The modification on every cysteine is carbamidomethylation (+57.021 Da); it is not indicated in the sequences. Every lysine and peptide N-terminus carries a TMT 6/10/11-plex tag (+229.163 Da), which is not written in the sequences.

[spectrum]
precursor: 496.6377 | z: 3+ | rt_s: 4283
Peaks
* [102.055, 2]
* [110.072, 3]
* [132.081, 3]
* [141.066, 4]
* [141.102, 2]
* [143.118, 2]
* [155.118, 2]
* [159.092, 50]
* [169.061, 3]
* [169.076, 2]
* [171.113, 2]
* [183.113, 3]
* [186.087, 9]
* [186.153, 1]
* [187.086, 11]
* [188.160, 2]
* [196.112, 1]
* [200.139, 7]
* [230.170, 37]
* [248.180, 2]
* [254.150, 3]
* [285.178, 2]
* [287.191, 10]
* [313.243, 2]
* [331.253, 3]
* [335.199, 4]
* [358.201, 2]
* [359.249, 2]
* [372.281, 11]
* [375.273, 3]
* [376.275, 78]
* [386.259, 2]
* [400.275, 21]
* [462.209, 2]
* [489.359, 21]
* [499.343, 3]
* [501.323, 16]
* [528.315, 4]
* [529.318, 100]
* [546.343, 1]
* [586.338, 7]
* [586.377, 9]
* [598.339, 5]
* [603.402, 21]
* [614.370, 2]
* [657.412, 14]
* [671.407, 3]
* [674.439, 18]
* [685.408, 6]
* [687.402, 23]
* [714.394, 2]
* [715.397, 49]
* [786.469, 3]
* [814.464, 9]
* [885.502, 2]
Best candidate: GLEWVANIK
Probability: 0.99
PTMs: only the fixed ones | Formula: C64[13C]8H116N14[15N]2O17 | Calculated monoisotopic mass: 1486.8913 Da | Error: -0.0 ppm | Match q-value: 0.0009 | Protein match: Immunoglobulin heavy variable 3-7 (IGHV3-7, P01780) | Residues: 63-71 | Species: Homo sapiens | Precursor neutral mass: 1486.891 Da | Stretches of unproven order: none
Fragment assignments: immonium E (102.055) | int(VA-CO) (143.118) | immonium W (159.092) | int(VA) (171.113) | int(AN) (186.087) | whole tag (230.170) | b1 (287.191) | y1-NH3 (359.249) | a2 (372.281) | y1 (376.275) | b2 (400.275) | y2 (489.359) | a3 (501.323) | b3 (529.318) | y3-NH3 (586.377) | y3 (603.402) | y4-NH3 (657.412) | y4 (674.439) | a4 (687.402) | b4 (715.397) | a5 (786.469) | b5 (814.464) | b6 (885.502)

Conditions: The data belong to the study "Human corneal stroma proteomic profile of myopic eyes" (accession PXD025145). Derived from Homo sapiens. The sample: run type: fraction series; material: corneal stroma tissue (surgical lenticule); clinical group: myopia; tmt channels: low myopia (3 pools) and high myopia (3 pools); fraction: fraction 14. The protease used was trypsin. Instrument used: Q Exactive. Fragmentation used: HCD.